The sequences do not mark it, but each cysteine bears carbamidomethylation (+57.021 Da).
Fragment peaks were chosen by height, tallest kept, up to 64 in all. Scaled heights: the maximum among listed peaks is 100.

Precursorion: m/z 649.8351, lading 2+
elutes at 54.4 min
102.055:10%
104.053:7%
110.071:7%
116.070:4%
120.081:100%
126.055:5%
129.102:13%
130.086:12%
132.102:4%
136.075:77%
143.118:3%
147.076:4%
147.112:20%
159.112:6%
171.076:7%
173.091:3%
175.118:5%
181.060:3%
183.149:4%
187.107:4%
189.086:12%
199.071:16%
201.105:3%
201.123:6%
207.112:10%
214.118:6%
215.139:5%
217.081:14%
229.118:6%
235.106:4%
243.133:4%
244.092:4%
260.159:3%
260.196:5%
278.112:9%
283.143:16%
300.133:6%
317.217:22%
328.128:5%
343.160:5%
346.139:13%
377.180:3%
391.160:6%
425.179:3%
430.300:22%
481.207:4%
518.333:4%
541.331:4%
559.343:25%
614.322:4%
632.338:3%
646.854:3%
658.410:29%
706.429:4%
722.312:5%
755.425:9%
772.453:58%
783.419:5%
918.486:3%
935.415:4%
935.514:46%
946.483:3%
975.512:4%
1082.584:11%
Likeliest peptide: ESFYNVELGIK
Reliability: 0.99
Competing matches: none close
Modifications: none; Chemical formula: C60H91N13O19; Calculated monoisotopic mass: 1297.6554 Da; Share of listed intensity explained: 80%; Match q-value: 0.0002; Neutral mass: 1297.656 Da
What each peak is: 147.112 (y1); 260.196 (y2); 317.217 (y3); 430.300 (y4); 559.343 (y5); 658.410 (y6); 772.453 (y7); 935.514 (y8); 1082.584 (y9); 217.081 (b2); 129.102 (y1-H2O); 130.086 (y1-NH3); 541.331 (y5-H2O); 755.425 (y7-NH3); 918.486 (y8-NH3); 199.071 (b2-H2O); 346.139 (b3-H2O); 722.312 (b6-H2O); 102.055 (a1); 189.086 (a2); 201.123 (internal VE-CO); 207.112 (internal SF-CO); 214.118 (internal NV); 215.139 (internal EL-CO); 229.118 (internal VE); 235.106 (internal SF); 243.133 (internal EL); 278.112 (internal YN); 343.160 (internal NVE); 377.180 (internal YNV); 425.179 (internal FYN); 120.081 (imm. F); 136.075 (imm. Y)

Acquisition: The origin of the sample is Actinia fragacea. Sample details: extract: SDT buffer protein extract, trypsin digest. Protease used: trypsin. Recorded on Q Exactive HF.